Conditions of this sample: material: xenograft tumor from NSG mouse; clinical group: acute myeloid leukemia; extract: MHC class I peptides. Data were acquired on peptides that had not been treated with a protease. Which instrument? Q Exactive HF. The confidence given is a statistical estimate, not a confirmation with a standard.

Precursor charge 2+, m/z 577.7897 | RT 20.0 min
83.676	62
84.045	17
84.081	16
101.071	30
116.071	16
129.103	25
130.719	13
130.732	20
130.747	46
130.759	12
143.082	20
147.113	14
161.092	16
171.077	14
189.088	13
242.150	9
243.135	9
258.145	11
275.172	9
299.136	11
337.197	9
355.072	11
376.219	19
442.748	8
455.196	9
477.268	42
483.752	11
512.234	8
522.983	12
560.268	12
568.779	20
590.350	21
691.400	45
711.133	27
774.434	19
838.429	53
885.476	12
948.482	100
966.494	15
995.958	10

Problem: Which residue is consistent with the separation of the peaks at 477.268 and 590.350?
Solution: Difference 113.082, in line with leucine or isoleucine (L/I) (residue mass 113.084).

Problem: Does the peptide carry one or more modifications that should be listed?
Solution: Yes, the following: oxidation on M4.

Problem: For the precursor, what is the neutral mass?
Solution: That works out to 1153.565 Da: (m/z − 1.00728) × 2.

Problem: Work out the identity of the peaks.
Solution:
84.045	immonium Q-NH3
84.081	immonium K-NH3
101.071	immonium Q
129.103	y1-H2O
147.113	y1
161.092	a2
171.077	b2-H2O
189.088	b2
258.145	y2-NH3
275.172	y2
299.136	b3-H2O
337.197	y6-H2O++
376.219	y3
477.268	y4
483.752	y8++
568.779	precursor-H2O++
590.350	y5
691.400	y6
774.434	y7-CH4SO
838.429	y7
948.482	y8-H2O
966.494	y8

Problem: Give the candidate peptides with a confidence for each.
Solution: STQM[Oxidation]TITTQK
Match confidence: firm, 99%

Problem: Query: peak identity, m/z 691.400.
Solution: The ion observed at m/z 691.400 is y6. It represents the last 6 residues (TITTQK), charge 1+.

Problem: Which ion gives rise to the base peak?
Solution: m/z 948.482 is y8-H2O: the last 8 residues (QMTITTQK), charge 1+ after loss of water.